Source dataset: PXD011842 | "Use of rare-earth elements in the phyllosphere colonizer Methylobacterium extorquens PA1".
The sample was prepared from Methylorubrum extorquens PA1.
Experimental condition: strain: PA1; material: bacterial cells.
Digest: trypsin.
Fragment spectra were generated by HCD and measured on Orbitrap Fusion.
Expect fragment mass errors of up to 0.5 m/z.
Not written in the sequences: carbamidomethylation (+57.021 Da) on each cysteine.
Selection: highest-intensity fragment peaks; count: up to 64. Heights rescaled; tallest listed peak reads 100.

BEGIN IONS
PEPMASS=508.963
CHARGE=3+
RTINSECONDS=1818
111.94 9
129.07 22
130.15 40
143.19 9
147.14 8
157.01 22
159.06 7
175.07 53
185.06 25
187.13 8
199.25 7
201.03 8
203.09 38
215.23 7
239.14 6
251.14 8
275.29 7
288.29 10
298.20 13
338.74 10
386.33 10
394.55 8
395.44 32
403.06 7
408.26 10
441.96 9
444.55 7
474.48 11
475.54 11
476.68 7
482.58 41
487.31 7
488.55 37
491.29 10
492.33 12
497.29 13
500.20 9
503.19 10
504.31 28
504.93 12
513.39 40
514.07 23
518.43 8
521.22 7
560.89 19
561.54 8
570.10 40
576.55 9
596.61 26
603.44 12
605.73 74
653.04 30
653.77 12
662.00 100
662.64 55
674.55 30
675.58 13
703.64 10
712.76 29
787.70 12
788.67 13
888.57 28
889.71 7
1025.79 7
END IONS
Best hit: TTLALHTIAEAQKK (firm, 99%)
Matched intensity: 57% | Bond coverage: 13 of 13 | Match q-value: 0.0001 | Source protein: Protein RecA (recA, A0A1S1P431) | Residues: 89-102 | Taxon: Methylorubrum extorquens | Neutral mass: 1523.867 Da
Peak labels:
- 129.07: y1-H2O
- 147.14: y1
- 175.07: a2
- 185.06: b2-H2O
- 203.09: b2
- 275.29: y2
- 288.29: a3
- 298.20: b3-H2O
- 394.55: y7²⁺
- 403.06: y3
- 441.96: y12³⁺
- 474.48: y4
- 475.54: y13³⁺
- 500.20: b5
- 503.19: p-H2O³⁺
- 513.39: y9²⁺
- 570.10: y10²⁺
- 596.61: y11-H2O²⁺
- 603.44: y5
- 605.73: y11²⁺
- 653.04: y12-H2O²⁺
- 662.00: y12²⁺
- 674.55: y6
- 675.58: y6 M+1
- 703.64: y13-H2O²⁺
- 712.76: y13²⁺
- 787.70: y7
- 888.57: y8
- 889.71: y8 M+1
- 1025.79: y9